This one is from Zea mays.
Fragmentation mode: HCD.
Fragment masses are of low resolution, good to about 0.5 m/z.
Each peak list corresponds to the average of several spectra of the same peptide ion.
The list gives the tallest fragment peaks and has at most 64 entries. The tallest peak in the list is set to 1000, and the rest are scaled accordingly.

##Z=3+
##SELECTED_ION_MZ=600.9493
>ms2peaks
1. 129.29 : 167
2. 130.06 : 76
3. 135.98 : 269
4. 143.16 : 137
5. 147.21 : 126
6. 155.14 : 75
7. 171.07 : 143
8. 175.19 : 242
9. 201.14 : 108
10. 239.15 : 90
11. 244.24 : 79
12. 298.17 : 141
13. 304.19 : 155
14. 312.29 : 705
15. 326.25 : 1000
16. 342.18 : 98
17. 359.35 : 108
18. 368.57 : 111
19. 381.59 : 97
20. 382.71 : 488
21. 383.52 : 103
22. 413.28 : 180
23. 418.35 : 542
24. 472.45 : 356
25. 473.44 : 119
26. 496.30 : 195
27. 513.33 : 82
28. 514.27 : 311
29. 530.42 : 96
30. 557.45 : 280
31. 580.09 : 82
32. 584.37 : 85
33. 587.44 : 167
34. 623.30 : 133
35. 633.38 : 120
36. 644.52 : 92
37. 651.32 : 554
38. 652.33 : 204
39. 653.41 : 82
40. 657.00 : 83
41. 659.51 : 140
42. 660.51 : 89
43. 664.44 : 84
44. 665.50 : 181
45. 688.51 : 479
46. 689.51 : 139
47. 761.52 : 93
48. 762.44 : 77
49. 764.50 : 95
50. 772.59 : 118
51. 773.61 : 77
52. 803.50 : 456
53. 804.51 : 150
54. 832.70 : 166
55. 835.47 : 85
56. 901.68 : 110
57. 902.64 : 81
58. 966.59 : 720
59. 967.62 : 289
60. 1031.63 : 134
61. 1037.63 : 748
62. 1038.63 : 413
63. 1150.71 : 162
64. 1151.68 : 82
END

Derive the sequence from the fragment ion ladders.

The 3+ precursor at m/z 600.9493 corresponds to a neutral mass of 1799.826 Da.

y ladder as read from the C-terminus, with water plus a proton (19.018) as the base:
y1 175.19: +156.17 = R
y3 359.35: +184.16 = possibly A + L/I, or P + S
y4 472.45: +113.10 = L/I
y5 587.44: +114.99 = D
y6 688.51: +101.07 = T
y7 803.50: +114.99 = D
y8 966.59: +163.09 = Y
y9 1037.63: +71.04 = A
y10 1150.71: +113.08 = L/I
From the final y ion to the whole peptide (MH+): 650.12 = a gap, not read here

b fragments, read from the N-terminus, starting with one proton (1.007):
b? 298.17: +297.16 = a gap, not read here
b? 413.28: +115.11 = D
b? 514.27: +100.99 = T
b? 651.32: +137.05 = H
b? 764.50: +113.18 = L/I
b? 835.47: +70.97 = A

These singly charged ions give only part of the sequence: [gap 297.16]DTHLAYDTDL[gap 184.16]R. Any L could be I.

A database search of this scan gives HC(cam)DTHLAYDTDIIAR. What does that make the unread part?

HC(cam) accounts for the 297.16 gap (calc. 297.090).
IA accounts for the 184.16 gap (calc. 184.121).
Whole peptide: calculated 1799.826 Da, measured 1799.826.

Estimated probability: 99%
Annotated peaks: y1 (175.19) | b2 (298.17) | b5^2 (326.25) | y3 (359.35) | b6^2 (382.71) | b3 (413.28) | b7^2 (418.35) | y4 (472.45) | y4 M+1 (473.44) | b4-18 (496.30) | b4 (514.27) | b9^2 (557.45) | y5 (587.44) | a5 (623.30) | b5-18 (633.38) | y11^2 (644.52) | b5 (651.32) | b5 M+1 (652.33) | b11^2 (665.50) | y6 (688.51) | y6 M+1 (689.51) | b6 (764.50) | y7 (803.50) | y7 M+1 (804.51) | y14^2 (832.70) | b7 (835.47) | y8 (966.59) | y8 M+1 (967.62) | y9 (1037.63) | y9 M+1 (1038.63) | y10 (1150.71) | y10 M+1 (1151.68)